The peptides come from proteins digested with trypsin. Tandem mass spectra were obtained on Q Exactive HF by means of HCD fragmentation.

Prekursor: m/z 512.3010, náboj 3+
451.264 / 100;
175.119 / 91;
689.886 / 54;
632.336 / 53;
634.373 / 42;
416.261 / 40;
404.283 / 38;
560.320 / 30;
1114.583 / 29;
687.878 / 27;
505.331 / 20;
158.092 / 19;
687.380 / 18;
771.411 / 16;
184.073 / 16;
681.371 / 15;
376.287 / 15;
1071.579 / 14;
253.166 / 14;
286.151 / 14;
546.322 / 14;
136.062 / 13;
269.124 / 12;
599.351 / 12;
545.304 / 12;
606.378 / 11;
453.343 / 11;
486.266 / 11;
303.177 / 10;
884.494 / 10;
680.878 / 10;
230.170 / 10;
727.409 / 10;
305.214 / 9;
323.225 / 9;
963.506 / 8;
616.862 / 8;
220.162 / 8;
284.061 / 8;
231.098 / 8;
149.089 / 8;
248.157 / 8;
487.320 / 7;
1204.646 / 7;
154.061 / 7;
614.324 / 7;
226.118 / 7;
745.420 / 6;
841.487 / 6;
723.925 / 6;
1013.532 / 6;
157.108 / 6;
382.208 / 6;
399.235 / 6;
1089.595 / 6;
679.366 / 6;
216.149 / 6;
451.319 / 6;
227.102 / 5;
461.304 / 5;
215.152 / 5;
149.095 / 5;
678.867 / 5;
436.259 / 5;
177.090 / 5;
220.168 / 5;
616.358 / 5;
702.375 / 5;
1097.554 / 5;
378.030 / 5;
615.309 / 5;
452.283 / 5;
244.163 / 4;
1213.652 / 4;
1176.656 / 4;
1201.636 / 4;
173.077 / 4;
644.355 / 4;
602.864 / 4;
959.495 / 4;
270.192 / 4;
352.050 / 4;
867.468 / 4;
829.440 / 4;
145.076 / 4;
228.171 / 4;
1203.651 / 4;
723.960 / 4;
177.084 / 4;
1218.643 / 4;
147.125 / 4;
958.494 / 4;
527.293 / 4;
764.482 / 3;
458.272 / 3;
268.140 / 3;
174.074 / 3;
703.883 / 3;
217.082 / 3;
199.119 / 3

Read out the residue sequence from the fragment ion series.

From precursor m/z 512.3010 and charge 3+, the neutral mass comes to 1533.881 Da.

Start at 19.018 (water plus a proton) and follow the y series from the C-terminus:
y1 175.119: +156.101 = R
y2 303.177: +128.058 = Q
y3 416.261: +113.084 = L/I
y4 545.304: +129.043 = E
y5 632.336: +87.032 = S
Last y ion to MH+: 902.55 = residues left unassigned

Take a proton (1.007) as the start and read the b series from the N-terminus:
b1 404.283: +403.276 = V with the terminal +304.21
b2 505.331: +101.048 = T
b3 634.373: +129.042 = E

From b 634.373, y 632.336 and the neutral mass: 269.19 = a gap that could be L/I + R

Partial sequence: (+304.21)-VTE<gap 269.19>SELQR. L = Leu or Ile.

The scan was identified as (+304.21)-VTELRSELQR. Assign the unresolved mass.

269.19 Da is LR, whose residues add up to 269.185.
Peptide mass: 1533.880 Da (calculated).

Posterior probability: 99%
Peak assignments: 157.108: y1-H2O, 158.092: y1-NH3, 175.119: y1, 217.082: internal-SE, 231.098: internal-TE, 270.192: internal-LR, 286.151: y2-NH3, 303.177: y2, 305.214: intact tag, 376.287: a1, 399.235: y3-NH3, 404.283: b1, 416.261: y3, 451.264: y7(2+), 452.283: b5(2+), 486.266: internal-ELRS, 487.320: b2-H2O, 505.331: b2, 527.293: y4-H2O, 545.304: y4, 560.320: b7(2+), 606.378: a3, 614.324: y5-H2O, 615.309: y5-NH3, 616.358: b3-H2O, 616.862: b8(2+), 632.336: y5, 634.373: b3, 771.411: y6-NH3, 884.494: y7-NH3, 1013.532: y8-NH3, 1114.583: y9-NH3